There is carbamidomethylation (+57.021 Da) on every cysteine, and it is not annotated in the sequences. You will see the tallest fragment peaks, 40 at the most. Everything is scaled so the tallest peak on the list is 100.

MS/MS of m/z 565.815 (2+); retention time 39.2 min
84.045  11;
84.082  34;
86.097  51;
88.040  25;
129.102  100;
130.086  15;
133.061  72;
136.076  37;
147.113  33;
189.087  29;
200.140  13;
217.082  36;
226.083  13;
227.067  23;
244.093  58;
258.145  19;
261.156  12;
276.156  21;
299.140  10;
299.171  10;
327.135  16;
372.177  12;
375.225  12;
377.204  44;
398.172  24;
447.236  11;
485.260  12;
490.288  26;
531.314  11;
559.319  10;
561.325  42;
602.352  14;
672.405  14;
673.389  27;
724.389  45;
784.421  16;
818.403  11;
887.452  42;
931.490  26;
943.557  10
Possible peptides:
1) AKLEELWNK - 99%
Calculated mass: 1129.6132 Da | Neutral mass: 1129.615 Da | Order not shown by the fragments: A1-K2, E4-L6
Ions assigned: 84.045 (imm. E-H2O), 84.082 (imm. K-NH3), 86.097 (imm. L/I), 129.102 (y1-H2O), 130.086 (y1-NH3), 147.113 (y1), 200.140 (b2), 261.156 (y2), 447.236 (y3), 818.403 (y6), 931.490 (y7)
Probably mixed in: DQYYALTEK/2 at m/z 565.77, with 244.093 (b2), 276.156 (y2), 377.204 (y3), 490.288 (y4), 561.325 (y5), 724.389 (y6), 887.452 (y7)

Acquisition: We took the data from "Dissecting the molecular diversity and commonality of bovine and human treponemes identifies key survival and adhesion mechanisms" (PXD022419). The sample: organism: Treponema phagedenis; material: cell pellet. Protease: trypsin. Mass spectrometer: Q Exactive.